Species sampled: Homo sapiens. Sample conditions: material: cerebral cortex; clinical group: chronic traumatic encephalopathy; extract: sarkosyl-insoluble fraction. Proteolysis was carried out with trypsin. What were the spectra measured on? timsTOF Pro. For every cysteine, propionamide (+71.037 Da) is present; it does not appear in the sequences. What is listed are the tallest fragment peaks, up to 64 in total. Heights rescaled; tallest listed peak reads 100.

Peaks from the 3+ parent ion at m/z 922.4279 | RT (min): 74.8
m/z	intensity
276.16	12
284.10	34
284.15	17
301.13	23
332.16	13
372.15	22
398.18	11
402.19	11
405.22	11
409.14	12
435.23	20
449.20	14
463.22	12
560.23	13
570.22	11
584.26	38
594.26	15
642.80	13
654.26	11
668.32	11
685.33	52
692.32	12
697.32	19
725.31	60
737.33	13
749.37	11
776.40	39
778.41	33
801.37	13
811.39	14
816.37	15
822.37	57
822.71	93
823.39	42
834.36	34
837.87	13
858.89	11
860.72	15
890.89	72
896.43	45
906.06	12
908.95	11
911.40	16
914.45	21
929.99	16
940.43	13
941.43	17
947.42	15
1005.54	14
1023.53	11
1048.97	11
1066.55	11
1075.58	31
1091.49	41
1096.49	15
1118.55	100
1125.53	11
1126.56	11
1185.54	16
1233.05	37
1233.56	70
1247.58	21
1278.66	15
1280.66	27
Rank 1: WNPWSTNVPYATFTEHPM[+15.9949]AGADEK
Chance of being right: 0.90
Modified residues: oxidation on M18
Monoisotopic mass: 2764.2228 Da
Precursor mass error: +14.1 ppm
Bond coverage: 8 of 23
Protein: Tumor protein p63-regulated gene 1-like protein (TPRG1L, Q5T0D9)
Marked peaks: 276.16 y2, 284.10 b2-NH3, 301.13 b2, 332.16 PYA internal, 398.18 b3, 584.26 b4, 654.26 b5-NH3, 685.33 PWSTNV internal, 725.31 y13++, 816.37 y8-H2O, 822.37 y22+++, 822.71 y22+++ isotope, 834.36 y8, 858.89 y16-CH4SO++, 890.89 y16++, 940.43 y17++, 1091.49 y20++, 1233.05 y22++, 1233.56 y22++ isotope